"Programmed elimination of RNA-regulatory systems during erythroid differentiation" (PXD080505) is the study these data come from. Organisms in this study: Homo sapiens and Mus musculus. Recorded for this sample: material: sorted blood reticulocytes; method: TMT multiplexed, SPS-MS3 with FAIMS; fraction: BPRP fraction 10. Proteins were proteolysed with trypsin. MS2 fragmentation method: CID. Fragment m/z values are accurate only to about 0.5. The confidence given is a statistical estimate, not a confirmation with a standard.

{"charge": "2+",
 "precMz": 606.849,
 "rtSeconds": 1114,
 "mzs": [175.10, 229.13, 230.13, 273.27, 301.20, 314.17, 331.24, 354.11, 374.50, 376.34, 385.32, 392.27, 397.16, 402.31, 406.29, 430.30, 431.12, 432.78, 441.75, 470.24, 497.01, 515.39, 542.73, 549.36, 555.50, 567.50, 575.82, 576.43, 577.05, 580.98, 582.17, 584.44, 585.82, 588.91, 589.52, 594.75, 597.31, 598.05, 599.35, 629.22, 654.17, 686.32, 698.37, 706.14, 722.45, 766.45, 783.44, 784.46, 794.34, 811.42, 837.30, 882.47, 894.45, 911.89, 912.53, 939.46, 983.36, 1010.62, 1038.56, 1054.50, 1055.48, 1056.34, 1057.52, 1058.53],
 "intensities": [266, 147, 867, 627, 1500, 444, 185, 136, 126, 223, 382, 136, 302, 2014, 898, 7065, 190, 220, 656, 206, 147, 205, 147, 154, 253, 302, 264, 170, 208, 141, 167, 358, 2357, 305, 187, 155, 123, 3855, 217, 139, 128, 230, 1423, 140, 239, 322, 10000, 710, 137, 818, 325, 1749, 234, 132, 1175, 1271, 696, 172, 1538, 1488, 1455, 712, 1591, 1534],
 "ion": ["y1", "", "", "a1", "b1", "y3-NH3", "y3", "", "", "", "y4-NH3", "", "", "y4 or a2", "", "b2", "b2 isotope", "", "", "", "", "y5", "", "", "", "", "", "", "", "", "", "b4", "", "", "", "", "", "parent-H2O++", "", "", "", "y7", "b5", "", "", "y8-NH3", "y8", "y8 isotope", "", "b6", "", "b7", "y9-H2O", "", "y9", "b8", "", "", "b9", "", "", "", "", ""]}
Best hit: [TMT6plex]-AEPGNLAGVR
Estimated confidence: very high
Modified residues: a TMT 6/10/11-plex tag on the N-terminus
Elemental formula: C49[13C]4H90N15[15N]O16
Monoisotopic mass: 1211.6825 Da
Explained intensity: 67%
Observed mass: 1211.683 Da
Order taken from the database: none